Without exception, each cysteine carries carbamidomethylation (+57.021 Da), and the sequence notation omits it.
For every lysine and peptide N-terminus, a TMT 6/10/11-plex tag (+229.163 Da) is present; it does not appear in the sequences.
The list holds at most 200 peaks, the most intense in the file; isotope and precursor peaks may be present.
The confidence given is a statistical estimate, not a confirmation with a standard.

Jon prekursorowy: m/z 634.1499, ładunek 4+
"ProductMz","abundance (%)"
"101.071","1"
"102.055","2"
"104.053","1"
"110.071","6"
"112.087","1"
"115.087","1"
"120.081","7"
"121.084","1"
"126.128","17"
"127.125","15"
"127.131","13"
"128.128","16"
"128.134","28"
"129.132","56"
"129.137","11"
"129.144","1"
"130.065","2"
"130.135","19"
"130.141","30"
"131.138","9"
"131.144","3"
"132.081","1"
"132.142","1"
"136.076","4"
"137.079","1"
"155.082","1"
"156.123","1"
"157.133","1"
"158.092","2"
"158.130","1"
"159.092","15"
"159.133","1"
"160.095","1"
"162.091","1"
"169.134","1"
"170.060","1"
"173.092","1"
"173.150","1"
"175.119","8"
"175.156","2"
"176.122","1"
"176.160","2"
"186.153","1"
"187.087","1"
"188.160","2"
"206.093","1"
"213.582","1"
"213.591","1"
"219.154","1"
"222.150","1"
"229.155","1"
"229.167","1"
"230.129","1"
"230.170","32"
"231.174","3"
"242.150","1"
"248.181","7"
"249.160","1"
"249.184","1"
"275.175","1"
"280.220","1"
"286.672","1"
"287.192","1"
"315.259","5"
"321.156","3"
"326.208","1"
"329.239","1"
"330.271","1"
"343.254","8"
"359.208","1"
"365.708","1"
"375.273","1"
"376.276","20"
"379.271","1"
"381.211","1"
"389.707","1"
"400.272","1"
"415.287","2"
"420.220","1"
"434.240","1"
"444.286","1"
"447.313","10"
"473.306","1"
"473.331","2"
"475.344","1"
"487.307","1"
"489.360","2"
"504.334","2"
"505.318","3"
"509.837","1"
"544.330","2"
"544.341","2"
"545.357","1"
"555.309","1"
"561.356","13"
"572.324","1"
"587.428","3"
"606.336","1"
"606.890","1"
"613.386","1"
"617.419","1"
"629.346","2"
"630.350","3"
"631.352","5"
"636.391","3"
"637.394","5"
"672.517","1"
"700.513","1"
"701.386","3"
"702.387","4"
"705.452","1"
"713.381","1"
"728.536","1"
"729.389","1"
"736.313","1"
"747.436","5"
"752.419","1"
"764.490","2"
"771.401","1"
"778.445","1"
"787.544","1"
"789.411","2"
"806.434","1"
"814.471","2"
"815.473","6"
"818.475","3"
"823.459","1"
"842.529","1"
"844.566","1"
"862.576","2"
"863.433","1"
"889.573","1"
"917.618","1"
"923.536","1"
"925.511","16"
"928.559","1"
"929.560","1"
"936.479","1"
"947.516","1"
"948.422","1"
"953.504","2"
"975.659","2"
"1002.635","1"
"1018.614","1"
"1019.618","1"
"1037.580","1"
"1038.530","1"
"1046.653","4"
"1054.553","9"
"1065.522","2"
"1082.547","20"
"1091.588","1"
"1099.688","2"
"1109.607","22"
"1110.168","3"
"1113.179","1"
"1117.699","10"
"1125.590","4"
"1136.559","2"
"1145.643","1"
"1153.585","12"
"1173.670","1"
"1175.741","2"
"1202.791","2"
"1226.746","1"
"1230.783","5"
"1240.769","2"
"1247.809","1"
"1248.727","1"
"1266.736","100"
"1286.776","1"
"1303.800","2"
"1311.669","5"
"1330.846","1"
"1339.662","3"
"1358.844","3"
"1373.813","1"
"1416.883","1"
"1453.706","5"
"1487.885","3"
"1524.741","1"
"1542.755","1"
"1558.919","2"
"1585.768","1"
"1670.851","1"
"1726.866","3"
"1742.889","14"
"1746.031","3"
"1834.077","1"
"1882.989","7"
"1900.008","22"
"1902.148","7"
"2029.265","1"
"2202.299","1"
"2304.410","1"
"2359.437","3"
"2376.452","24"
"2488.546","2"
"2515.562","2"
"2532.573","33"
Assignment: KISGTTALQEALKEK
Reliability: 90%
Elemental formula: C102[13C]16H205N23[15N]4O32 | Monoisotopic mass: 2532.5662 Da | Error: +1.7 ppm | Intensity explained: 37% | Backbone bonds with an ion: 14 of 14 | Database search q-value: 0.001 | Measured neutral mass: 2532.570 Da
Fragment annotation: imm Q at 101.07, imm E at 102.06, reporter at 126.13, reporter at 127.13, reporter at 127.13, reporter at 128.13, reporter at 128.13, reporter at 129.13, reporter at 129.14, reporter at 129.14, reporter at 130.14, reporter at 130.14, reporter at 131.14, reporter at 131.14, reporter isotope at 132.14, cleaved tag at 230.17, cleaved tag isotope at 231.17, y1 at 376.28, b5++ at 473.31, y2-H2O at 487.31, y2 at 505.32, b1 at 587.43, b8-H2O++ at 606.89, a2 at 672.52, b2 at 700.51, b3 at 787.54, b4 at 844.57, y3 at 862.58, y4 at 975.66, b6 at 1046.65, b7-H2O at 1099.69, b7 at 1117.70, y6 at 1175.74, a8 at 1202.79, b8 at 1230.78, y7-NH3 at 1286.78, y7 at 1303.80, a9 at 1330.85, b9 at 1358.84, y8 at 1416.88, b10 at 1487.89, b11 at 1558.92, y13 at 1834.08, b13 at 2029.27

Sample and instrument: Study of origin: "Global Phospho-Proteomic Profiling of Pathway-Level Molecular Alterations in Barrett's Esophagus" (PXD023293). Source organism: Homo sapiens. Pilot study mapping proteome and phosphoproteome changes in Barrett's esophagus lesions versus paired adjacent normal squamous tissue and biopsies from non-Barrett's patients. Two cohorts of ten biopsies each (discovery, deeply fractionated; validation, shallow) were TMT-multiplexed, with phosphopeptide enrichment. Sample details: material: esophageal biopsy; multiplexed: Barrett's esophagus, paired adjacent normal and non-Barrett's control biopsies. Digestion enzyme: trypsin. The instrument used was Q Exactive HF-X. Fragment peaks have been charge-reduced to 1+ wherever their charge could be determined.